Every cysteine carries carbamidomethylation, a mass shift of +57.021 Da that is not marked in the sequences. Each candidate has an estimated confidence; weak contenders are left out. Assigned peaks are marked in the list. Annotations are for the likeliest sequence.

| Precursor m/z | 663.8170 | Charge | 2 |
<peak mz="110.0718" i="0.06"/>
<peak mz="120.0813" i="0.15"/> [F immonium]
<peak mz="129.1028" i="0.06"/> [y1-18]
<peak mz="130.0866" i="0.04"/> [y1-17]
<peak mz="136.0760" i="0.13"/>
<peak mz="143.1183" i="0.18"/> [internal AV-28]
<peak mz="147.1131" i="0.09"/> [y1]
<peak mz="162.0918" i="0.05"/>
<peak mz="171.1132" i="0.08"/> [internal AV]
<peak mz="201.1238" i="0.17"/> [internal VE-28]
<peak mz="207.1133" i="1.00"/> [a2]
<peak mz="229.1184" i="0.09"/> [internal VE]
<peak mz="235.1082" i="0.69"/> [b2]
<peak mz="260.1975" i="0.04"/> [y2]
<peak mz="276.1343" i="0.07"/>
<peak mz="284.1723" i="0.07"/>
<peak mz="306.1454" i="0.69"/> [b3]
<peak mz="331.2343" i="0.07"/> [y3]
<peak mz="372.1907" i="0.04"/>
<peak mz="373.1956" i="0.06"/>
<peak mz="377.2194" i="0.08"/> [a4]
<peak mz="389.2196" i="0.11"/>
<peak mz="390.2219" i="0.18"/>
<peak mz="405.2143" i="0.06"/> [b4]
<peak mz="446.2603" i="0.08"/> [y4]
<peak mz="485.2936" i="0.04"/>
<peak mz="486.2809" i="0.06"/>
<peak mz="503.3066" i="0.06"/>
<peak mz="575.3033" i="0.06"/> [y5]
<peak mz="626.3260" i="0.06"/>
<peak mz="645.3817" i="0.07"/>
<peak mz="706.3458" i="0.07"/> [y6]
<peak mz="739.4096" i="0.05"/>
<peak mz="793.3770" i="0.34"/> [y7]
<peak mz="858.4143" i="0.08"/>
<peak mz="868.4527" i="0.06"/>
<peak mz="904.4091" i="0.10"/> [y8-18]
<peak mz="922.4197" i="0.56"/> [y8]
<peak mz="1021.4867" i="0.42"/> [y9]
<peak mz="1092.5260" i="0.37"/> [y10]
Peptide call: SFAVESMEDALK, firm
PTMs: none | Chemical formula: C57H91N13O21S | Precursor mass error: +1.6 ppm | Matched intensity: 81% | Cleavages seen: 10 of 11 | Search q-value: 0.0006 | Measured neutral mass: 1325.619 Da | Specificity: one end was not made by the enzyme

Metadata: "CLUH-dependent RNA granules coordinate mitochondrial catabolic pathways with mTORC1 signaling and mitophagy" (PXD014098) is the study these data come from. The sample derives from Mus musculus. Conditions of this sample: material: primary hepatocytes; genotype: liver-specific Cluh knockout. Enzymatic digestion was performed using trypsin. The instrument was Q Exactive, and the fragmentation method was HCD.